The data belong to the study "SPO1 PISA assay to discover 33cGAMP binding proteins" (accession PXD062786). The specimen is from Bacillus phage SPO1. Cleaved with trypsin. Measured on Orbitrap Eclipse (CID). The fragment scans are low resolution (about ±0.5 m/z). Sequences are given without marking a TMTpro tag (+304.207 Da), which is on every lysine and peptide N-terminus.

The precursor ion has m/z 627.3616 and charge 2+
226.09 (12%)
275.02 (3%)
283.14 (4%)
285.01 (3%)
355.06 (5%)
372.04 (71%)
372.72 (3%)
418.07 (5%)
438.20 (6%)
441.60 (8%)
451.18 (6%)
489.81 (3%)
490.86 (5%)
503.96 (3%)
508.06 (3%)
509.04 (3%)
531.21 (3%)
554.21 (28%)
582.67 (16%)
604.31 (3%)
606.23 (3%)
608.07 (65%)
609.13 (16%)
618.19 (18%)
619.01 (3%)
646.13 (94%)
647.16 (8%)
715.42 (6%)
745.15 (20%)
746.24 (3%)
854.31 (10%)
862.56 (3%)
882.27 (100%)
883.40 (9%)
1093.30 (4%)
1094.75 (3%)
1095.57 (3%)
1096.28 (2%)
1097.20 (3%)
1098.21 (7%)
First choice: LLDVHPQGA
Assignment confidence: 99%
Monoisotopic mass: 1252.7100 Da | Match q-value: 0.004 | Observed mass: 1252.709 Da
Fragment matches: 275.02 (y3), 355.06 (y4-NH3), 372.04 (y4), 418.07 (b1), 441.60 (b5++), 509.04 (y5), 531.21 (b2), 554.21 (b7++), 582.67 (b8++), 608.07 (y6), 609.13 (y6 13C), 646.13 (b3), 647.16 (b3 13C), 745.15 (b4), 746.24 (b4 13C), 854.31 (a5), 882.27 (b5), 883.40 (b5 13C)